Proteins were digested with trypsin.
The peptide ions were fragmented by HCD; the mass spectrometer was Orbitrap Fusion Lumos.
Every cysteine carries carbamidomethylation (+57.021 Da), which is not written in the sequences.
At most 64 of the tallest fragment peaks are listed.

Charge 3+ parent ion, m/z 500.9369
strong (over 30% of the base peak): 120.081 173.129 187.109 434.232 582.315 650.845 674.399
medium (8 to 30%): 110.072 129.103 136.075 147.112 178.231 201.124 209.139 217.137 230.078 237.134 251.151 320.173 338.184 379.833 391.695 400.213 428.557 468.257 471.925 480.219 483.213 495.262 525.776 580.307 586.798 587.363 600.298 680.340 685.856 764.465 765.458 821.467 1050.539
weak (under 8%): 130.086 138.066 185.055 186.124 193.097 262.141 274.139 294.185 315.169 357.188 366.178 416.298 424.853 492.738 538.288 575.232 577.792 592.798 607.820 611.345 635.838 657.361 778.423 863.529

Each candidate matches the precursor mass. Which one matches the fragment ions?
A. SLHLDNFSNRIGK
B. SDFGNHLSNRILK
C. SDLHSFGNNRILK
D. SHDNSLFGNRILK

It is A, SLHLDNFSNRIGK. Matched fragment ions of the b and y series: 14 for A, 1 for B, 1 for C and 1 for D.

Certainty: 99%
Peak identities: imm. H 110.072, imm. F 120.081, y1-H2O 129.103, y1-NH3 130.086, y1 147.112, a2 173.129, y2-H2O 186.124, y2-NH3 187.109, b2 201.124, internal-DN 230.078, internal-LH 251.151, y5 2+ 294.185, b3-H2O 320.173, b3 338.184, internal-HLD 366.178, y11 3+ 434.232, y8 2+ 468.257, y12 3+ 471.925, internal-HLDN 480.219, p-NH3 3+ 495.262, y9 2+ 525.776, y10 2+ 582.315, y5 587.363, b10 2+ 592.798, y11 2+ 650.845, y6 674.399, b6 680.340, y7 821.467, y9 1050.539